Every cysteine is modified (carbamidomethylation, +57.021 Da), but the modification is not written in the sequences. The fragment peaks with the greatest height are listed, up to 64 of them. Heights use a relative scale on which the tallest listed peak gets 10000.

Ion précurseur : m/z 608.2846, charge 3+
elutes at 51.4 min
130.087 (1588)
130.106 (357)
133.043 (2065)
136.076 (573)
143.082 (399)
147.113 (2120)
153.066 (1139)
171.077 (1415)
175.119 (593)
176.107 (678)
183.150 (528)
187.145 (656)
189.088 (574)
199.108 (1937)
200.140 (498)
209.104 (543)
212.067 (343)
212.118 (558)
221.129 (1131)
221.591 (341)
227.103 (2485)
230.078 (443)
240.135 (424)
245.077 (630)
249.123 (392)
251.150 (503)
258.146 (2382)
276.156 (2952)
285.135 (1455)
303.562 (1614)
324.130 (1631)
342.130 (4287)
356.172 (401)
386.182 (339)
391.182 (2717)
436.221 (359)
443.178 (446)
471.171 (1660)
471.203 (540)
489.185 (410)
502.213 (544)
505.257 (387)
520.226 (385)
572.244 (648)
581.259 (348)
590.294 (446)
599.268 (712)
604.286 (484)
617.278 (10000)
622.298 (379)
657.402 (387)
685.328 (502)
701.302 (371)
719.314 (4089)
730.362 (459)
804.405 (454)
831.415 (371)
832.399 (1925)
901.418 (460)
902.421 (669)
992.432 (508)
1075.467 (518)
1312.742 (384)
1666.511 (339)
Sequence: FTFHADICTLPEDEK
ID confidence: 99%
Modified residues: only the fixed ones
Elemental formula: C81H119N19O27S
Calculated monoisotopic mass: 1821.8244 Da
Precursor error: +4.2 ppm
Backbone bonds with an ion: 11 of 14
Species: Equus caballus
Observed mass: 1821.832 Da
Residues whose order the peaks leave open: F1-T2, F3-A5
Annotated peaks: 147.113 y1 | 276.156 y2 | 391.182 y3 | 520.226 y4 | 617.278 y5 | 730.362 y6 | 831.415 y7 | 249.123 b2 | 604.286 b5 | 719.314 b6 | 832.399 b7 | 992.432 b8 | 130.087 y1-NH3 | 258.146 y2-H2O | 502.213 y4-H2O | 599.268 y5-H2O | 701.302 b6-H2O | 1075.467 b9-H2O | 221.129 a2 | 804.405 a7 | 199.108 int(PE-CO) | 209.104 int(HA) | 227.103 int(PE) | 245.077 int(ED) | 285.135 int(FH) | 324.130 int(HAD) | 342.130 int(PED) | 356.172 int(FHA) | 386.182 int(TFH) | 471.171 int(PEDE) | 133.043 immonium C(cam)

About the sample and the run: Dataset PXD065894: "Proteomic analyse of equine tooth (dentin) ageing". Taxonomy: Equus caballus. Experimental condition: material: dentin. Proteins were subjected to digestion with trypsin. Instrument for these spectra: Q Exactive HF.